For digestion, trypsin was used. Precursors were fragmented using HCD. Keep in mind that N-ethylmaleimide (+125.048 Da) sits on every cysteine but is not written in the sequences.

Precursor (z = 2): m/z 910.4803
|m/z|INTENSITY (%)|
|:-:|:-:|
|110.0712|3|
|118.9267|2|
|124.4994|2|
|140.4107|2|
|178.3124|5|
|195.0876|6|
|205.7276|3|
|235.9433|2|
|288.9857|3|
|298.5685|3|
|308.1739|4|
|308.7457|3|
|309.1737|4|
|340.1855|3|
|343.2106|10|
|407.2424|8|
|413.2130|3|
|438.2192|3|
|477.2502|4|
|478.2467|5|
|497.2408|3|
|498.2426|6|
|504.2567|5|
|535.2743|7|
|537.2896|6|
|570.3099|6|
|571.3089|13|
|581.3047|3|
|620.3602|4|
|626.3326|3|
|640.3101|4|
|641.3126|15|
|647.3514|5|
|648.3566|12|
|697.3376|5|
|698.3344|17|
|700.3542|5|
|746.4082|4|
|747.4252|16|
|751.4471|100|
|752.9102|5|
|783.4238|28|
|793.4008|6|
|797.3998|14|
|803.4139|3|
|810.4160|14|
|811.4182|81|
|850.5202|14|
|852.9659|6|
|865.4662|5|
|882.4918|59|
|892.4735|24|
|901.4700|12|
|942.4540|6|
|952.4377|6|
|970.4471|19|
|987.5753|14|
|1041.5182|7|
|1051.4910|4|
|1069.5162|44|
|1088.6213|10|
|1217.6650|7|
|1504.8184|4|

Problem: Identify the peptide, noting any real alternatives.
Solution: DSISSLETHVPPTLPAR
Certainty: very high, 99%

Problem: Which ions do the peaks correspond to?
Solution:
- 751.4471: y7
- 1069.5162: b10
- 970.4471: b9
- 987.5753: y9
- 850.5202: y8
- 901.4700: precursor-18(2+)
- 1088.6213: y10
- 343.2106: y3
- 1217.6650: y11
- 1041.5182: a10
- 952.4377: b9-18
- 942.4540: a9
- 852.9659: y16(2+)
- 752.9102: y14(2+)
- 1504.8184: y14
- 110.0712: imm H

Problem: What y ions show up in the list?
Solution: y3, y7, y8, y9, y10, y11, y14 and y16.

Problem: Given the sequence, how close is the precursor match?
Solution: The error is -0.8 ppm relative to the theoretical m/z of 910.4811.

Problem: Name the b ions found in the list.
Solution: b9 and b10.